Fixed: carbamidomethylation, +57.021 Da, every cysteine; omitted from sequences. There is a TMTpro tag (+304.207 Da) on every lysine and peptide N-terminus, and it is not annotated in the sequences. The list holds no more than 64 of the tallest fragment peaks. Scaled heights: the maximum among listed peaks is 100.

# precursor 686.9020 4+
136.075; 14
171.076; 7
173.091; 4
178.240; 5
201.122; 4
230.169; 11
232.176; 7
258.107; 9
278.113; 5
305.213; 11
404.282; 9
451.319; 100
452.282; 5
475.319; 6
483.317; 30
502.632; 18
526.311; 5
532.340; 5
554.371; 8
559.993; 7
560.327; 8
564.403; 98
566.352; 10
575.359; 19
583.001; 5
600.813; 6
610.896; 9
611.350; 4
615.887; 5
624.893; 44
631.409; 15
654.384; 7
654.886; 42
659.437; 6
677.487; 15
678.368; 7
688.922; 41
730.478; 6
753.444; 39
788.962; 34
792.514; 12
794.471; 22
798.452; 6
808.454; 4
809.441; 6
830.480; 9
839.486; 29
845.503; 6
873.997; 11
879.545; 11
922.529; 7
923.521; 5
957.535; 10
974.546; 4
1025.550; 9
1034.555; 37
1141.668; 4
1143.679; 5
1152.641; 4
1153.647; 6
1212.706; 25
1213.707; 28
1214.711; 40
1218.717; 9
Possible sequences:
1) VKEPSVQEATSTSDILK	very strong, 99%
Chemical formula: C102[13C]21H209N23[15N]6O39; Monoisotopic mass: 2743.5789 Da; Backbone bonds with an ion: 13 of 16; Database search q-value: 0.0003; From protein: Serine/arginine repetitive matrix protein 1 (SRRM1, Q8IYB3); Organism: Homo sapiens; Neutral mass: 2743.579 Da; Order not shown by the fragments: K2-E3, P4-S5, S11-T12
Assignments: 173.091 is AT internal | 258.107 is QE internal | 305.213 is tag ion | 404.282 is b1+ | 451.319 is y1+ | 483.317 is b3++ | 564.403 is y2+ | 566.352 is b5-H2O++ | 575.359 is b5++ | 611.350 is y9-H2O++ | 615.887 is b6-H2O++ | 624.893 is b6++ | 677.487 is y3+ | 688.922 is b7++ | 753.444 is b8++ | 788.962 is b9++ | 792.514 is y4+ | 830.480 is b10-H2O++ | 839.486 is b10++ | 873.997 is b11-H2O++ | 879.545 is y5+ | 1025.550 is b14-H2O++ | 1034.555 is b14++

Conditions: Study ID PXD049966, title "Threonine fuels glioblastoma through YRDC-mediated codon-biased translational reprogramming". Organism of origin: Homo sapiens. Conditions of this sample: strain: GSC456; material: glioblastoma stem cells; health: glioblastoma; fraction: 04. Proteins were proteolysed with trypsin. Setup: Orbitrap Fusion Lumos, HCD.